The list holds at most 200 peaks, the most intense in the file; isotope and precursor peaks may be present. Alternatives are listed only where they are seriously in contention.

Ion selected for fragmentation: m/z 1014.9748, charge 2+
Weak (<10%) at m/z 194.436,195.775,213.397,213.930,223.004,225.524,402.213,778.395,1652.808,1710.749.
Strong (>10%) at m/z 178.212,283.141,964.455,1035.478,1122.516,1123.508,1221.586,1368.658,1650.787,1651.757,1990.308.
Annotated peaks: 1122.52 [b11] | 1368.66 [y13] | 1221.59 [y12] | 1035.48 [y10] | 283.14 [int(PGQ)] | 964.46 [y9] | 1650.79 [y16] | 778.40 [y7]
Assignment: YNTPGQFVSAGESYGQAPR
Conf.: 90%
Share of listed intensity explained: 67%
Cleavages seen: 7 of 18
From protein: Double-stranded RNA-specific editase 1-like isoform X3 (LOC113501977, A0A7E5WFC7)
Position in protein: 15-33
Protein's organism: Trichoplusia ni
Residues the ladder does not order: Y1-T3, P4-Q6, V8-S9, S13-R19

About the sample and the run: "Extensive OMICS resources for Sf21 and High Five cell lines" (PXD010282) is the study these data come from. The study's record names Spodoptera frugiperda and Trichoplusia ni. Sample conditions: strain: High Five; material: cells; extract: tryptic peptides, high pH reversed-phase prefractionated; method: MaxQuant Andromeda peak list, HCD FTMS. Digested with trypsin. These are deconvoluted peaks, so an ion of higher charge, the precursor included, can appear at its 1+ m/z.